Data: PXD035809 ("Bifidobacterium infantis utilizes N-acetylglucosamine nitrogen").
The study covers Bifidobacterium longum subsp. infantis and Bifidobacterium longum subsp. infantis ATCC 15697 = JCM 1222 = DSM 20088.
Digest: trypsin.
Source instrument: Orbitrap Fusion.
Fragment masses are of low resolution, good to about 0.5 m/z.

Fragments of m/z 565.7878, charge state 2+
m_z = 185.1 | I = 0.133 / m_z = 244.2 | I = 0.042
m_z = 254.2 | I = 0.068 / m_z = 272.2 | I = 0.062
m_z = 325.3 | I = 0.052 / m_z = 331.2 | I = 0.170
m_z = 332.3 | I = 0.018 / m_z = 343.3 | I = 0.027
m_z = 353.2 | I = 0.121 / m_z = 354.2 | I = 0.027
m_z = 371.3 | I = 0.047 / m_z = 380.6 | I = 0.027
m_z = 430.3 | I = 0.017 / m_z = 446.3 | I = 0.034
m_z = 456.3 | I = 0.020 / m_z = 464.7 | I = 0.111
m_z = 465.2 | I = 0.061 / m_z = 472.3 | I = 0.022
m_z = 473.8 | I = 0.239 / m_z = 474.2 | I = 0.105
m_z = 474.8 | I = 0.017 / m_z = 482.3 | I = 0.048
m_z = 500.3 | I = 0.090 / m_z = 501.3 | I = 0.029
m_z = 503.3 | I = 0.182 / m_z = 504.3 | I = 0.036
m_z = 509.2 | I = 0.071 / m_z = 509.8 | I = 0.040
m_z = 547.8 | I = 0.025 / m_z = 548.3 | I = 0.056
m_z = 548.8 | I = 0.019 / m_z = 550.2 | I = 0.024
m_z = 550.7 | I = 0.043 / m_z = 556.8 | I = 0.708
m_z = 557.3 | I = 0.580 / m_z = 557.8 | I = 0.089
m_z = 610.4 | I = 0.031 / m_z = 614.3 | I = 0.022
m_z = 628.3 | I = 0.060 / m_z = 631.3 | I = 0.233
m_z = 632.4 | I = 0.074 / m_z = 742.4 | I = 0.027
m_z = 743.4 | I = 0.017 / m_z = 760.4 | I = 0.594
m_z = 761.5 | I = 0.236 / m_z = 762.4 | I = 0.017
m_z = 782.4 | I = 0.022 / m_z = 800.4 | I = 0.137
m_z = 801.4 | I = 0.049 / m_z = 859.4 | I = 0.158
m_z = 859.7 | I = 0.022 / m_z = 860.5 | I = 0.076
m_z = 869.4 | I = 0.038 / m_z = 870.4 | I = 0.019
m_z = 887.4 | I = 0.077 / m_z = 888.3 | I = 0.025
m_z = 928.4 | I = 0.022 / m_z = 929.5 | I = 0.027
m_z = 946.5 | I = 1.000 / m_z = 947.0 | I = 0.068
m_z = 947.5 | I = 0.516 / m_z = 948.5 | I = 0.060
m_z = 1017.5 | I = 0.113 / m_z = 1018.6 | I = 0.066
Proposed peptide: IASVEQGDSPK
ID confidence: confident
Molecular formula: C47H79N13O19 | Monoisotopic mass: 1129.5615 Da | Mass error: -0.4 ppm | Explained intensity: 71% | Cleavages seen: 9 of 10 | Protein: Extracellular solute-binding protein, family 5 (Blon_2419, B7GP78) | Precursor neutral mass: 1129.561 Da
Assigned peaks:
m_z = 185.1 | I = 0.133 | label = b_2 / m_z = 244.2 | I = 0.042 | label = unassigned
m_z = 254.2 | I = 0.068 | label = b_3-H2O / m_z = 272.2 | I = 0.062 | label = b_3
m_z = 325.3 | I = 0.052 | label = unassigned / m_z = 331.2 | I = 0.170 | label = y_3
m_z = 332.3 | I = 0.018 | label = unassigned / m_z = 343.3 | I = 0.027 | label = a_4
m_z = 353.2 | I = 0.121 | label = b_4-H2O / m_z = 354.2 | I = 0.027 | label = b_4-H2O M+1
m_z = 371.3 | I = 0.047 | label = b_4 / m_z = 380.6 | I = 0.027 | label = unassigned
m_z = 430.3 | I = 0.017 | label = unassigned / m_z = 446.3 | I = 0.034 | label = y_4
m_z = 456.3 | I = 0.020 | label = unassigned / m_z = 464.7 | I = 0.111 | label = y_9-H2O^2
m_z = 465.2 | I = 0.061 | label = unassigned / m_z = 472.3 | I = 0.022 | label = a_5
m_z = 473.8 | I = 0.239 | label = y_9^2 / m_z = 474.2 | I = 0.105 | label = unassigned
m_z = 474.8 | I = 0.017 | label = unassigned / m_z = 482.3 | I = 0.048 | label = b_5-H2O
m_z = 500.3 | I = 0.090 | label = b_5 / m_z = 501.3 | I = 0.029 | label = b_5 M+1
m_z = 503.3 | I = 0.182 | label = y_5 / m_z = 504.3 | I = 0.036 | label = y_5 M+1
m_z = 509.2 | I = 0.071 | label = unassigned / m_z = 509.8 | I = 0.040 | label = unassigned
m_z = 547.8 | I = 0.025 | label = unassigned / m_z = 548.3 | I = 0.056 | label = unassigned
m_z = 548.8 | I = 0.019 | label = unassigned / m_z = 550.2 | I = 0.024 | label = unassigned
m_z = 550.7 | I = 0.043 | label = unassigned / m_z = 556.8 | I = 0.708 | label = prec-H2O^2
m_z = 557.3 | I = 0.580 | label = unassigned / m_z = 557.8 | I = 0.089 | label = unassigned
m_z = 610.4 | I = 0.031 | label = b_6-H2O / m_z = 614.3 | I = 0.022 | label = y_6-NH3
m_z = 628.3 | I = 0.060 | label = b_6 / m_z = 631.3 | I = 0.233 | label = y_6
m_z = 632.4 | I = 0.074 | label = y_6 M+1 / m_z = 742.4 | I = 0.027 | label = y_7-H2O
m_z = 743.4 | I = 0.017 | label = unassigned / m_z = 760.4 | I = 0.594 | label = y_7
m_z = 761.5 | I = 0.236 | label = y_7 M+1 / m_z = 762.4 | I = 0.017 | label = unassigned
m_z = 782.4 | I = 0.022 | label = b_8-H2O / m_z = 800.4 | I = 0.137 | label = b_8
m_z = 801.4 | I = 0.049 | label = b_8 M+1 / m_z = 859.4 | I = 0.158 | label = y_8
m_z = 859.7 | I = 0.022 | label = unassigned / m_z = 860.5 | I = 0.076 | label = unassigned
m_z = 869.4 | I = 0.038 | label = b_9-H2O / m_z = 870.4 | I = 0.019 | label = unassigned
m_z = 887.4 | I = 0.077 | label = b_9 / m_z = 888.3 | I = 0.025 | label = b_9 M+1
m_z = 928.4 | I = 0.022 | label = y_9-H2O / m_z = 929.5 | I = 0.027 | label = y_9-NH3
m_z = 946.5 | I = 1.000 | label = y_9 / m_z = 947.0 | I = 0.068 | label = unassigned
m_z = 947.5 | I = 0.516 | label = unassigned / m_z = 948.5 | I = 0.060 | label = unassigned
m_z = 1017.5 | I = 0.113 | label = y_10 / m_z = 1018.6 | I = 0.066 | label = y_10 M+1